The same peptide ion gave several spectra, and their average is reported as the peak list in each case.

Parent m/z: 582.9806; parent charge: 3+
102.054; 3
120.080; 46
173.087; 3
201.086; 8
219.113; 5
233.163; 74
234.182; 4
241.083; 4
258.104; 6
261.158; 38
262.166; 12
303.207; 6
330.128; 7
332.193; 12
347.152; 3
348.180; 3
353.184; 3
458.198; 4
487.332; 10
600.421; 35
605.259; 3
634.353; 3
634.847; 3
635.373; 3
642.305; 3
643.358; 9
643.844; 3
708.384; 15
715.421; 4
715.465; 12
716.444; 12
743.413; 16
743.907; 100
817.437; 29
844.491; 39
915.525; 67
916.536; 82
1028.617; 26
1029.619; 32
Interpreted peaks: 102.054 [E immonium] | 120.080 [F immonium] | 201.086 [int AE] | 219.113 [int FA] | 233.163 [a(2)] | 261.158 [b(2)] | 303.207 [y(2)] | 330.128 [int AEE] | 332.193 [b(3)] | 487.332 [y(4)] | 600.421 [y(5)] | 634.847 [y(11)-18^2] | 643.844 [y(11)^2] | 708.384 [y(12)^2] | 715.465 [y(6)] | 743.907 [y(13)^2] | 817.437 [y(14)^2] | 844.491 [y(7)] | 915.525 [y(8)] | 1028.617 [y(9)] | 1029.619 [y(9)+i]
Top hit: LFAEEQ[Deamidated]LAEDLALKR
Certainty: near certain
Modified residues: deamidation on Q6
Elemental formula: C78H127N19O26
Bond coverage: 11 of 14
Order taken from the database: E5-Q6, A12-L13, K14-R15

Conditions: Sample source (organism): Zea mays. The method of fragmentation was CID.